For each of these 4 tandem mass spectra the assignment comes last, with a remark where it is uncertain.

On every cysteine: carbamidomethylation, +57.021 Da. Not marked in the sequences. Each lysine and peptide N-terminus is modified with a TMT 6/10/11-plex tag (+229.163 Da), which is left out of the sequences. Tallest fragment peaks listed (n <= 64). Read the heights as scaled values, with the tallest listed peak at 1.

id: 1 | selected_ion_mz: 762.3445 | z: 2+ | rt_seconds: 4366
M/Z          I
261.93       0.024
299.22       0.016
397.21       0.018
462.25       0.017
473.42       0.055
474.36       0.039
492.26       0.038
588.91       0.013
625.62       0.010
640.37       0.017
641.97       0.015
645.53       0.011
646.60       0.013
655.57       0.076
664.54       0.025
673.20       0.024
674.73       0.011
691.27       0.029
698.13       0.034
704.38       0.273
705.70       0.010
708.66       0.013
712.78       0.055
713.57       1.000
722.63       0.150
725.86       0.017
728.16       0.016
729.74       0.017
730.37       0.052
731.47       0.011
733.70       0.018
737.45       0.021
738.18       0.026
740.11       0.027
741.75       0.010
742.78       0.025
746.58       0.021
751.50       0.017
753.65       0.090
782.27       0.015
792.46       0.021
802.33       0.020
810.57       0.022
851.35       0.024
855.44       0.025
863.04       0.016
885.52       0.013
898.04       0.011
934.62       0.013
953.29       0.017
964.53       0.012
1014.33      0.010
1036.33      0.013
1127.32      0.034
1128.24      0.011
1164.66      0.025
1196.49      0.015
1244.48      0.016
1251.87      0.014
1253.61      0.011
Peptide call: S[+79.9663]YIETETESR
Conf.: very high
Other contenders: nothing close
From protein: Ankyrin-2 (Ank2, Q8C8R3)
Observed mass: 1522.674 Da
Order not shown by the fragments: Y2-I3, T5-E6, T7-E8, S9-R10
Peak annotations:
261.93: y(2)
462.25: b(2)-H3PO4
492.26: y(4)
673.20: b(3)
704.38: b(4)-H3PO4
713.57: p-H3PO4++
722.63: y(6)
851.35: y(7)
1127.32: y(9)
1128.24: y(9) M+1
1164.66: b(8)-H3PO4

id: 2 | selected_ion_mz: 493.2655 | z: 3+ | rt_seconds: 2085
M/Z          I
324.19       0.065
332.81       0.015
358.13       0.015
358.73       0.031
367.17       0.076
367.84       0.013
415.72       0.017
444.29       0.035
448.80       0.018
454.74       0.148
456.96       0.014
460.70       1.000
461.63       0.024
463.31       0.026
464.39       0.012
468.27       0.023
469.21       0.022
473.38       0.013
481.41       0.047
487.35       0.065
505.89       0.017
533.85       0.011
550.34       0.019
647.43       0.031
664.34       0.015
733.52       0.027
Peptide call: HTPVS[+79.9663]PSSK
Conf.: very high
Other contenders: nothing close
From protein: Ankyrin-2 (Ank2, Q8C8R3)
Observed mass: 1476.775 Da
Order not shown by the fragments: H1-T2, P3-S5, P6-S7, S8-K9
Peak annotations:
358.73: y(5)-H3PO4++
460.70: p-H3PO4+++
463.31: y(2)
468.27: b(2)
487.35: p-H2O+++
647.43: y(4)
733.52: b(5)-H3PO4

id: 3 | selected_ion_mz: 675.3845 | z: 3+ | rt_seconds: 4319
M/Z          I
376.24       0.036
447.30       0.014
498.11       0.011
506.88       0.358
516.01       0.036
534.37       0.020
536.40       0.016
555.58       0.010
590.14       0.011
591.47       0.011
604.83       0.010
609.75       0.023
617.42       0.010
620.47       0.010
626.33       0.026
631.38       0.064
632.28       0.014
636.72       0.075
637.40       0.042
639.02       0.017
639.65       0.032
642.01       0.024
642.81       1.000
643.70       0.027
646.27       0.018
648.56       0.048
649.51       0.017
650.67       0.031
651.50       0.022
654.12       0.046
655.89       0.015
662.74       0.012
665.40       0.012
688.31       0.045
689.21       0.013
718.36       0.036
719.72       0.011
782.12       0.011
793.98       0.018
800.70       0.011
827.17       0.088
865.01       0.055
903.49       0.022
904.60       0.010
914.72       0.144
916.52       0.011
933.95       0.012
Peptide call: NEKLS[+79.9663]PVSPSAK
Conf.: very high
Other contenders: nothing close
From protein: Ankyrin-2 (Ank2, Q8C8R3)
Observed mass: 2023.132 Da
Order not shown by the fragments: N1-S5, P6-V7, S10-A11
Peak annotations:
376.24: y(1)
506.88: b(5)-H3PO4++
534.37: y(3)
631.38: y(4)
632.28: y(4) M+1
642.81: p-H3PO4+++
648.56: b(8)-H3PO4++
688.31: b(8)-H2O++
718.36: y(5)
914.72: y(7)

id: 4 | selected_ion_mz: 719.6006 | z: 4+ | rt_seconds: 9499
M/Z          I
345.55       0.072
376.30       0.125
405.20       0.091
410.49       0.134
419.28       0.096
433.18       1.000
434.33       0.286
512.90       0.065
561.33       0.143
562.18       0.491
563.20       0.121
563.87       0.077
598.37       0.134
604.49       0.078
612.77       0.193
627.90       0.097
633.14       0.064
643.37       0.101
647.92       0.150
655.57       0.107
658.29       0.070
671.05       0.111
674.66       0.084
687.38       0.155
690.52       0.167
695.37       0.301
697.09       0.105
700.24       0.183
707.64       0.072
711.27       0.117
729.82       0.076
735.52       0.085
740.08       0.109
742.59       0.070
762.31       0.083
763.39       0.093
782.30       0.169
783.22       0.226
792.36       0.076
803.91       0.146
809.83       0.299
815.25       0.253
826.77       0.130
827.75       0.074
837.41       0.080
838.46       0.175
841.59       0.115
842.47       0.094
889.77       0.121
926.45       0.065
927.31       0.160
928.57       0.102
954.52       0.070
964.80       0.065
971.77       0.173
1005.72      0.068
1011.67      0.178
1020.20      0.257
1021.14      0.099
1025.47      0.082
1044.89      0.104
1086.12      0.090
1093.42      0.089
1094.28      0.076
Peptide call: TPTEEGT[+79.9663]PTSEQNPFLFQEGK
Conf.: low
Other contenders: T[+79.9663]PTEEGTPTSEQNPFLFQEGK - very low; TPT[+79.9663]EEGTPTSEQNPFLFQEGK - very low
Too few site-determining ions to place the modification firmly.
From protein: Ankyrin-2 (Ank2, Q8C8R3)
Observed mass: 2874.373 Da
Peak annotations under the best match:
376.30: y(1)
419.28: y(5)++
433.18: y(2)
434.33: y(2) M+1
562.18: y(3)
563.20: y(3) M+1
658.29: b(4)
690.52: y(4)
695.37: p-H3PO4++++
735.52: b(12)-H3PO4++
792.36: b(13)-H3PO4++
826.77: y(12)++
837.41: y(5)
841.59: b(13)++
889.77: b(14)++
926.45: y(14)++
954.52: b(15)-H2O++
1020.20: b(16)++
1025.47: b(7)
1044.89: y(16)++ or b(17)-H3PO4++
1093.42: b(17)++

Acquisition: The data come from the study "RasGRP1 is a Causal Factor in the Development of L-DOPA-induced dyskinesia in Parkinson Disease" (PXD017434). The sample was sourced from Mus musculus. The protein sample was treated with trypsin for digestion. Acquisition details: instrument Orbitrap Fusion, fragmentation CID. Low-resolution MS/MS; allow 0.5 m/z on fragment masses.